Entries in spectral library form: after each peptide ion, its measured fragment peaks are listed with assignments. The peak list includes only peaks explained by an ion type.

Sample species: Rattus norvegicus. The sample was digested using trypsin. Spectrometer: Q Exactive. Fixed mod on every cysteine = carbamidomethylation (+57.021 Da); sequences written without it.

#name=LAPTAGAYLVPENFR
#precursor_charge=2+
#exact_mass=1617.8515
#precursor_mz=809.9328
# peak_mz	abundance	label
120.081	0.31	imm. F
136.076	0.29	imm. Y
157.134	0.08	a2
171.113	0.44	internal PT-CO
175.119	0.14	y1
181.097	0.15	internal PT-H2O
185.129	0.11	b2
199.108	0.33	internal PT
207.112	0.29	internal AY-CO
235.108	0.41	internal AY
252.134	0.22	internal APT-H2O
270.145	0.11	internal APT
327.168	0.13	internal PTAG
348.193	0.16	internal AYL
398.204	0.22	internal PTAGA
436.251	0.08	b5-H2O
645.305	0.08	y5-NH3
662.320	1.00	y5
761.388	0.54	y6
874.479	0.47	y7
1037.544	0.72	y8
1108.579	0.13	y9
1165.598	0.76	y10
1236.637	0.47	y11
1337.687	0.28	y12
1434.727	0.40	y13
$$$$
Certainty: 99%

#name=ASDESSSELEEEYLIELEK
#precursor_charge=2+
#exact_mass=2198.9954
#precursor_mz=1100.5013
# peak_mz	abundance	label
243.133	0.33	internal EL
245.077	0.43	internal DE
256.093	0.48	b3-H2O
274.102	0.34	b3
277.155	0.19	internal YL
332.109	0.51	internal SDE
389.240	0.72	y3
472.166	0.26	b5-H2O
500.274	0.55	y4-H2O
518.284	1.00	y4
631.367	0.68	y5
744.455	0.49	y6
907.523	0.29	y7
1165.606	0.79	y9
1294.635	0.92	y10
1407.742	0.37	y11
$$$$
Certainty: 99%